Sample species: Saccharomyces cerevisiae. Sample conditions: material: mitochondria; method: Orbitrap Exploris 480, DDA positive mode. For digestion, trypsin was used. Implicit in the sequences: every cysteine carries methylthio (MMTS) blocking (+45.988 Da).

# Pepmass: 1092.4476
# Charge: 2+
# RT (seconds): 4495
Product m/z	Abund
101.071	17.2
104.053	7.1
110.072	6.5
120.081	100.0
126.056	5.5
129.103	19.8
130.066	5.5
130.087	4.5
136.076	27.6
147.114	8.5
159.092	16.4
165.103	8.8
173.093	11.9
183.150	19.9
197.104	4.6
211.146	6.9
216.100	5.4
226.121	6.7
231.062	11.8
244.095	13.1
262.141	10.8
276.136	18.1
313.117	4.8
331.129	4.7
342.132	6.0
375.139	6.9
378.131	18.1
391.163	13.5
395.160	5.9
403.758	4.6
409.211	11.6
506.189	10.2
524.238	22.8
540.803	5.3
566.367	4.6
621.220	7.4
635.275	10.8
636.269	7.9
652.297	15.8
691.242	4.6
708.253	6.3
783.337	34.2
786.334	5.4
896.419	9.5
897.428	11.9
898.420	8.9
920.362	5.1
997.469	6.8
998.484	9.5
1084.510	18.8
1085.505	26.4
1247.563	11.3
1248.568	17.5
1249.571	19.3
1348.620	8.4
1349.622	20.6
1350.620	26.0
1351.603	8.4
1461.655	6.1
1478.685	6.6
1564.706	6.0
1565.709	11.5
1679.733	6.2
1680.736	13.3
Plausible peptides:
1. DDFQDSQTYSTIMQDFDK	fairly confident, 90%
Formula: C93H134N22O37S | Explained intensity: 57% | Protein match: Meiotic sister chromatid recombination protein 1 (MSC1, Q03104) | Location: 410-427
Ion assignments:
imm(Q) 101.071
imm(M) 104.053
imm(F) 120.081
y1-H2O 129.103
y1-NH3 130.087
imm(Y) 136.076
y1 147.114
int SQ 216.100
b2 231.062
int QD 244.095
y2 262.141
int FQ 276.136
int QDS-H2O 313.117
int QDS 331.129
b3 378.131
int DFQ 391.163
y3 409.211
b4 506.189
y4 524.238
b5 621.220
y5-NH3 635.275
y5 652.297
b6 708.253
y6 783.337
y7 896.419
y8 997.469
y9 1084.510
y10 1247.563
y11 1348.620